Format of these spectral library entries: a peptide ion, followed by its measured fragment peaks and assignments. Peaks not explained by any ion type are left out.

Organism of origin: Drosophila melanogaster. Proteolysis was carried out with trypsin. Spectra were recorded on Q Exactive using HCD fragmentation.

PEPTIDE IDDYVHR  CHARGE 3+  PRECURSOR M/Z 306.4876
110.072;22.46 Imm-H,
112.087;6.94 Imm-R-NH3,
136.076;94.34 Imm-Y,
156.593;4.45 y2++,
157.109;4.46 y1-H2O,
158.092;13.44 y1-NH3,
175.119;100.00 y1,
201.124;14.77 a2,
203.067;8.91 DD-CO internal,
231.059;5.22 DD internal,
237.135;7.48 VH internal,
294.167;5.04 y2-H2O,
295.150;10.10 y2-NH3,
312.178;36.69 y2,
394.220;3.49 y3-NH3,
400.198;2.98 YVH internal,
411.246;30.83 y3,
574.311;11.03 y4
Confidence in the match: very likely